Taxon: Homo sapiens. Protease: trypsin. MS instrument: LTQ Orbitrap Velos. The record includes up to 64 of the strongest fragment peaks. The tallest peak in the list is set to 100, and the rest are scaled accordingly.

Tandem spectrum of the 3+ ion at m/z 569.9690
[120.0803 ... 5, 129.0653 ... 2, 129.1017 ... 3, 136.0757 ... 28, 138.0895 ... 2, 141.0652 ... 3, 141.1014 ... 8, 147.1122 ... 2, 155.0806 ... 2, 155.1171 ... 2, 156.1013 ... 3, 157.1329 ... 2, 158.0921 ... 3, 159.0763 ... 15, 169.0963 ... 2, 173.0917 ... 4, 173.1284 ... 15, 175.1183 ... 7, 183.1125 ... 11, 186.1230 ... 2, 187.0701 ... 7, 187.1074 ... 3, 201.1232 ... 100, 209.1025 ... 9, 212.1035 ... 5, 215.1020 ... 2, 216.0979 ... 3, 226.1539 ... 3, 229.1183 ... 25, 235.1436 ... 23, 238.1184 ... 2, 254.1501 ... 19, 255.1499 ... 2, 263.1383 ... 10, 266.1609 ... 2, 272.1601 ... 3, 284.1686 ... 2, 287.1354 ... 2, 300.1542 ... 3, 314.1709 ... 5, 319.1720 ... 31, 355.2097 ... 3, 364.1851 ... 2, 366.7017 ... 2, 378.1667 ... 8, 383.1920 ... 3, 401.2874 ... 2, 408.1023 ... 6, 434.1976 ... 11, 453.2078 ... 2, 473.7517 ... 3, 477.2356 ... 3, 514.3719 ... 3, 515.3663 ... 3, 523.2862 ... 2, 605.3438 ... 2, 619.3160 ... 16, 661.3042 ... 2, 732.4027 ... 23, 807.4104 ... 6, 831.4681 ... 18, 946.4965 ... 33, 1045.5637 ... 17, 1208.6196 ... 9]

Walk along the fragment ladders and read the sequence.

Precursor m/z 569.9690 at 3+ works out to 1706.885 Da neutral mass.

From the C-terminus, the y series, with water plus one proton (19.018) as its origin:
y1 175.1183: +156.1005 = R
y3 319.1720: +144.0537 = possibly G + S (order not shown)
y4 434.1976: +115.0256 = D
y5 619.3160: +185.1184 = K(+57.02)
y6 732.4027: +113.0867 = L/I
y7 831.4681: +99.0654 = V
y8 946.4965: +115.0284 = D
y9 1045.5637: +99.0672 = V
y10 1208.6196: +163.0559 = Y
Between the last y ion and the whole peptide (MH+): 499.27 = a gap of unknown composition

For the b series, read from the N-terminus and start from a proton (1.007):
b2 229.1183: +228.1110 = possibly D + L/I, or E + V, or M + P (order not shown)
b3 300.1542: +71.0359 = A

b 300.1542 plus y 1208.6196 differs from the neutral mass plus two protons by 200.13 = possibly L/I + S, or T + V (order not shown)

Combined: [228.1110]A[200.13]YVDVLK(+57.02)D[144.0537]R. These steps give only the mass of each gap. L is written for L/I.

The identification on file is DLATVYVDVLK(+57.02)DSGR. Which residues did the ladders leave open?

Gap 228.1110 -> DL (228.111)
Gap 200.13 -> TV (200.116)
Gap 144.0537 -> SG (144.053)
Calculated mass 1706.884 Da; observed 1706.885 Da.

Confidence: good
Fragment ions:
175.1183  y1
319.1720  y3
434.1976  y4
619.3160  y5
732.4027  y6
366.7017  y6++
831.4681  y7
946.4965  y8
473.7517  y8++
1045.5637  y9
523.2862  y9++
1208.6196  y10
229.1183  b2
300.1542  b3
158.0921  y1-NH3
383.1920  b4-H2O
201.1232  a2
272.1601  a3
155.0806  int. AT-H2O
173.0917  int. AT
187.1074  int. VD-CO
215.1020  int. VD
235.1436  int. VY-CO
263.1383  int. VY
314.1709  int. VDV
364.1851  int. TVY
378.1667  int. YVD
477.2356  int. VYVD
136.0757  Y immonium